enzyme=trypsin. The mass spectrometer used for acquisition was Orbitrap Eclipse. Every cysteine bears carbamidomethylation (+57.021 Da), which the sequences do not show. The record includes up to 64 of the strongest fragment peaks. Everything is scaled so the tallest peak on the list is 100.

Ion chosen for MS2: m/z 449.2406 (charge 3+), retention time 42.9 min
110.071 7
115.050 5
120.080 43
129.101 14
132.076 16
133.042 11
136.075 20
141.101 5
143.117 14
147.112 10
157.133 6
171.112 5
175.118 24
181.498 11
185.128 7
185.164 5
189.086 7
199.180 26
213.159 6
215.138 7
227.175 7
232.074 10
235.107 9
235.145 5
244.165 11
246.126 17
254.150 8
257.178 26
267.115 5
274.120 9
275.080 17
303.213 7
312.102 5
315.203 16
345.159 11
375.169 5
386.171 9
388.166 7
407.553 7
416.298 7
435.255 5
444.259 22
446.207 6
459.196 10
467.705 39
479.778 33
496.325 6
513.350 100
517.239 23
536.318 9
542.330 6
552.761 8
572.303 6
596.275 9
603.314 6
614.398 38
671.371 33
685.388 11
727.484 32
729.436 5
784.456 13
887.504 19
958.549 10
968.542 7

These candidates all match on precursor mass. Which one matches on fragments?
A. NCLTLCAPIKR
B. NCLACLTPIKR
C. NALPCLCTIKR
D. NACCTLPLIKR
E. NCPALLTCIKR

B

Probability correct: 99%
Explained peaks: 133.042 [imm(C(cam))] | 157.133 [int(LA-28)] | 175.118 [y1] | 185.128 [int(LA)] | 215.138 [int(LT)] | 232.074 [int(AC)] | 246.126 [int(CL-28)] | 257.178 [y4^2] | 274.120 [int(CL)] | 275.080 [b2] | 303.213 [y2] | 345.159 [int(CLA)] | 375.169 [int(CLT)] | 388.166 [b3] | 416.298 [y3] | 435.255 [y7-18^2] | 444.259 [y7^2] | 446.207 [int(ACLT)] | 459.196 [b4] | 479.778 [y8^2] | 496.325 [y4-17] | 513.350 [y4] | 536.318 [y9^2] | 614.398 [y5] | 727.484 [y6] | 887.504 [y7] | 958.549 [y8]
Probable second peptide in the scan: LLELNPAK [z=2] - 147.112 [y1] | 227.175 [b2] | 315.203 [y3] | 542.330 [y5] | 671.371 [y6] | 784.456 [y7]